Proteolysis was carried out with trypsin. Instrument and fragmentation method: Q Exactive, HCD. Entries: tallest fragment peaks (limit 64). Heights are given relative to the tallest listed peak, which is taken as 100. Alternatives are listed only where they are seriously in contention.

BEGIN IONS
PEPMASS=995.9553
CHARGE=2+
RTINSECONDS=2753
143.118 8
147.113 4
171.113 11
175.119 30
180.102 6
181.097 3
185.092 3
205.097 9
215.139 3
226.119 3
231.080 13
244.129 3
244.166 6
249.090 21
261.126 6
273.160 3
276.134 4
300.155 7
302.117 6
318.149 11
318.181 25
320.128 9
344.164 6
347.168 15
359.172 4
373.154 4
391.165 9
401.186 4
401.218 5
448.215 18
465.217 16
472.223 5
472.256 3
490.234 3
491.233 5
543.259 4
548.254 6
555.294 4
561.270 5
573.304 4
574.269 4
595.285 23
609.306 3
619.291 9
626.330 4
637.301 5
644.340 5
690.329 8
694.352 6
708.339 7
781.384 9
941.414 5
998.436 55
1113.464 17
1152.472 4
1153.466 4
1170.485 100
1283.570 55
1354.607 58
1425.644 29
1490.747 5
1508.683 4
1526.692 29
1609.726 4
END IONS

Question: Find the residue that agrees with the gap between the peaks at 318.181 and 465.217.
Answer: Between the peaks lies a gap of 147.036, matching methionine (M) with oxidation, for which the residue mass is 147.035.

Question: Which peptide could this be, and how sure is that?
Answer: FGIM[+15.9949]TAALGDGC[+57.0215]SVFTGDR (99%)

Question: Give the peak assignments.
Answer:
143.12 int(GI-CO)
171.11 int(GI)
175.12 y1
205.10 b2
226.12 int(TAA-H2O)
231.08 int(M[+15.9949]T-H2O)
244.13 int(TAA)
249.09 int(M[+15.9949]T)
261.13 int(IM[+15.9949])
302.12 int(M[+15.9949]TA-H2O)
318.15 int(GIM[+15.9949])
318.18 b3
320.13 int(M[+15.9949]TA)
347.17 y3
391.17 int(M[+15.9949]TAA)
401.22 b4-CH4SO
448.22 y4
465.22 b4
548.25 b5-H2O
573.30 b6-CH4SO
595.29 y5
609.31 a6
619.29 b6-H2O
637.30 b6
644.34 b7-CH4SO
690.33 b7-H2O
694.35 y6
708.34 b7
781.38 y7
941.41 y8
998.44 y9
1113.46 y10
1152.47 y11-H2O
1153.47 y11-NH3
1170.49 y11
1283.57 y12
1354.61 y13
1425.64 y14
1508.68 y15-H2O
1526.69 y15
1609.73 y16-CH4SO

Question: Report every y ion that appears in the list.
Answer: y1, y3, y4, y5, y6, y7, y8, y9, y10, y11, y12, y13, y14 and y15.